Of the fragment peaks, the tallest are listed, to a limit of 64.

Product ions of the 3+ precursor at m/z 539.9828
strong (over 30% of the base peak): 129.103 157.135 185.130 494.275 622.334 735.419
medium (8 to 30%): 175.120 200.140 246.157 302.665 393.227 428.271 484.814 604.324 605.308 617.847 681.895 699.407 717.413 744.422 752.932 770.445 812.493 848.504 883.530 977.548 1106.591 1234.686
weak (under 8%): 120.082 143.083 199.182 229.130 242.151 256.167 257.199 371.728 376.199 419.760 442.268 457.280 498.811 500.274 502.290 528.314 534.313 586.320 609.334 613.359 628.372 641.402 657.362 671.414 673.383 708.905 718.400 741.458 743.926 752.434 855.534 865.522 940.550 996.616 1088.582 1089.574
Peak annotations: 120.082 Imm-F; 143.083 internal AA; 157.135 a2; 175.120 y1; 185.130 b2; 200.140 internal AK; 229.130 y2-NH3; 242.151 internal LQ; 246.157 y2; 256.167 b3; 257.199 internal KK; 302.665 y5-H2O^2; 376.199 y3-NH3; 393.227 y3; 442.268 b8^2; 457.280 internal AKKE; 494.275 y4; 498.811 b9^2; 500.274 internal KEEL; 502.290 y13^3; 534.313 precursor-NH3^3; 604.324 y5-H2O; 605.308 y5-NH3; 609.334 y10-NH3^2; 613.359 b11^2; 617.847 y10^2; 622.334 y5; 641.402 b6; 673.383 y11-NH3^2; 681.895 y11^2; 708.905 y12-NH3^2; 717.413 y12^2; 718.400 y6-NH3; 735.419 y6; 743.926 y13-H2O^2; 744.422 y13-NH3^2; 752.434 b7-H2O; 752.932 y13^2; 770.445 b7; 848.504 y7; 855.534 a8; 865.522 b8-H2O; 883.530 b8; 977.548 y8; 996.616 b9; 1088.582 y9-H2O; 1089.574 y9-NH3; 1106.591 y9; 1234.686 y10
Best candidate: IAAKKEELLQTFAR, firm, 99%
PTMs: none | Precursor mass error: +1.0 ppm | Share of listed intensity explained: 81% | Bond coverage: 13 of 13 | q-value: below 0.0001 | Protein: Ribosomal protein L19 (LOC113496638, A0A7E5VTX2) | Protein positions: 177-190 | Neutral mass: 1616.927 Da

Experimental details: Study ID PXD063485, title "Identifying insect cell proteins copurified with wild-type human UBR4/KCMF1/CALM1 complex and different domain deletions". Species: Trichoplusia ni. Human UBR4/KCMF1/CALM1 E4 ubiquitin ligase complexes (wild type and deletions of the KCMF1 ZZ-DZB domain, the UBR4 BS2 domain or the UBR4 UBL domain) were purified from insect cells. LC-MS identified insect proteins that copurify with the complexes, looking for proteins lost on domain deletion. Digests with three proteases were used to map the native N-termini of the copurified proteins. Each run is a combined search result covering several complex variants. Sample conditions: strain: High Five cells; material: purified recombinant human UBR4/KCMF1/CALM1 complex with copurified insect proteins; extract: HisTrap affinity and size-exclusion purification. Peptides were produced with trypsin as the protease. Mass spectrometer Orbitrap Exploris 480, fragmentation HCD.